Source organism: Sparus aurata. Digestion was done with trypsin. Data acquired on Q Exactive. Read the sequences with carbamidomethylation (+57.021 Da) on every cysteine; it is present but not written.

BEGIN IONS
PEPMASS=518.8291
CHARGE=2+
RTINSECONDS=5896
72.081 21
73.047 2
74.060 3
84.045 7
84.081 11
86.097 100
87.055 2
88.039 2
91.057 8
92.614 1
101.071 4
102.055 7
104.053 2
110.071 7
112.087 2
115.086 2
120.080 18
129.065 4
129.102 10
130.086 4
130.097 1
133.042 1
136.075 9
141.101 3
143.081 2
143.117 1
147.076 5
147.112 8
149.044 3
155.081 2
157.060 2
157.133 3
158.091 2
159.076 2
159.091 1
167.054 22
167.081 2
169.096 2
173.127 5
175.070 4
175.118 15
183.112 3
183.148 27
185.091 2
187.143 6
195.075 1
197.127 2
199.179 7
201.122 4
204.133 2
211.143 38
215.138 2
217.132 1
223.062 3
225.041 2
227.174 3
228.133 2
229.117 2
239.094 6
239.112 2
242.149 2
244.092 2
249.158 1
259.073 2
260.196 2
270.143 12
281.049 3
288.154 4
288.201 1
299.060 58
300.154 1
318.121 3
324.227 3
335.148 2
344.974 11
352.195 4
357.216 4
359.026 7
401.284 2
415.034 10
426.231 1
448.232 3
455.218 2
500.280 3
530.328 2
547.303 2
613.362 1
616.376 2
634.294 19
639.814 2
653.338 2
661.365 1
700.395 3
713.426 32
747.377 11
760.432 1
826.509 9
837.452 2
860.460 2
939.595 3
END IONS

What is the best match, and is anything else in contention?
PLLPSQLIR
ID confidence: very strong

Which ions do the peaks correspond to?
[(84.05, "immonium Q-NH3"), (86.10, "immonium L/I"), (101.07, "immonium Q"), (112.09, "immonium R-NH3"), (158.09, "y1-NH3"), (175.12, "y1"), (183.15, "a2"), (211.14, "b2"), (288.20, "y2"), (324.23, "b3"), (357.22, "y6²⁺"), (401.28, "y3"), (426.23, "internal LPSQ"), (616.38, "y5"), (713.43, "y6"), (826.51, "y7"), (939.60, "y8")]

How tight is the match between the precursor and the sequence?
That is an error of -0.4 ppm, since the calculated m/z is 518.8293.

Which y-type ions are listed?
y1, y2, y3, y5, y6, y7 and y8.